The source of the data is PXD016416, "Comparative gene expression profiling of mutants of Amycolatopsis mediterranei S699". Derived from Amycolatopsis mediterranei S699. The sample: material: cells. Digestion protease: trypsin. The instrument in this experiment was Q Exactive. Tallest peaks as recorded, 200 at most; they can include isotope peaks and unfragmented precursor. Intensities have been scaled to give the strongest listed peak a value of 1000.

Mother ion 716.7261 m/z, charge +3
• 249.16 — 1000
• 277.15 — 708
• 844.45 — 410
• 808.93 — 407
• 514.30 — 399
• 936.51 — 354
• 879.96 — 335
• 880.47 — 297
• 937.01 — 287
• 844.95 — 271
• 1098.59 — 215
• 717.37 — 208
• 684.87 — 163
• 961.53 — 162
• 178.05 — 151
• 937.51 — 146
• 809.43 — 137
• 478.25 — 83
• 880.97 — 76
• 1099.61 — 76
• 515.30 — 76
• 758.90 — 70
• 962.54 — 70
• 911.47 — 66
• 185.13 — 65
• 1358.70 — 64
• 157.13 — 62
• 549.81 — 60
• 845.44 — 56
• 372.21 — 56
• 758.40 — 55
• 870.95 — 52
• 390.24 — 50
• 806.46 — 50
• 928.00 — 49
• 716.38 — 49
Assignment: YLLAATFGNVHGVYKPGNVK (probable, 90%)
Formula: C101H154N26O26; Error: +1.7 ppm; Share of listed intensity explained: 88%; Cleavages seen: 9 of 19; Species: Amycolatopsis mediterranei; Order not fixed by the main ion series: Y1-L2, G8-V10, G12-K15, P16-K20
Ion assignments:
a2: 249.16
b2: 277.15
y16²⁺: 844.45
y15²⁺: 808.93
y5: 514.30
y18²⁺: 936.51
y17²⁺: 879.96
y17²⁺ M+1: 880.47
y18²⁺ M+1: 937.01
y16²⁺ M+1: 844.95
y10: 1098.59
y13²⁺: 684.87
y9: 961.53
y18²⁺ M+2: 937.51
y15²⁺ M+1: 809.43
y17²⁺ M+2: 880.97
y5 M+1: 515.30
y14²⁺ M+1: 758.90
y9 M+1: 962.54
internal LA: 185.13
internal LA-CO: 157.13
y10²⁺: 549.81
y16²⁺ M+2: 845.44
y14²⁺: 758.40
y17-H2O²⁺: 870.95
b3: 390.24
y18-NH3²⁺: 928.00